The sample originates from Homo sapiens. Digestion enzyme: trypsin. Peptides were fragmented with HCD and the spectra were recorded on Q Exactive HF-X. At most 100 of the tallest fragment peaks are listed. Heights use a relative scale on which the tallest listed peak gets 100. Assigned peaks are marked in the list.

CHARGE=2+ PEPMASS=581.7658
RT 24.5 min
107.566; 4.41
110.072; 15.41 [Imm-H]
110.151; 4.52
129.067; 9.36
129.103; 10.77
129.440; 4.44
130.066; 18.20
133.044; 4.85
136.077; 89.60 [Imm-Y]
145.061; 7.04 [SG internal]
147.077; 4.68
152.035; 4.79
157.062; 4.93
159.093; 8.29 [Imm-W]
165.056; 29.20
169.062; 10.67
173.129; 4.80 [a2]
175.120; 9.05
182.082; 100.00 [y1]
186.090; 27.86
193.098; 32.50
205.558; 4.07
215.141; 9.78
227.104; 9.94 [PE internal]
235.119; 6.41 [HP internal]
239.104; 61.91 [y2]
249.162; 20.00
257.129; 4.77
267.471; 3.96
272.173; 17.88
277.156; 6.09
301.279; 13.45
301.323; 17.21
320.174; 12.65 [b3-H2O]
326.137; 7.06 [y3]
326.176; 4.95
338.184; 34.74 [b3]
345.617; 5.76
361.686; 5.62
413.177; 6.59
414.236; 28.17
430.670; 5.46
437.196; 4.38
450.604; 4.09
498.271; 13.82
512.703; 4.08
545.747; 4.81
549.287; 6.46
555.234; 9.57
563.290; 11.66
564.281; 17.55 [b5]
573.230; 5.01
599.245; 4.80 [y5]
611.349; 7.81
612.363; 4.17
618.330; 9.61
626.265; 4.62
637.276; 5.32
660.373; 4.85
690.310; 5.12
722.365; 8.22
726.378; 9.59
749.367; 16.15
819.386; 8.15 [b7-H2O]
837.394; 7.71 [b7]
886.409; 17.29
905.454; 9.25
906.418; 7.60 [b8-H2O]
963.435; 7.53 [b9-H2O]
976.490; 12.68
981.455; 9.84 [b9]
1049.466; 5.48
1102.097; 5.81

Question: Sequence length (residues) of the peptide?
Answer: Length: 10 residues.

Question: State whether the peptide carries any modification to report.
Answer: None to report.

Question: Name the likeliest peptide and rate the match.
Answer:
  LSHPEWSSGY 0.99

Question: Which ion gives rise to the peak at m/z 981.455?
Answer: The ion b9 gives the peak at m/z 981.455; it corresponds to the first 9 residues (LSHPEWSSG), charge 1+.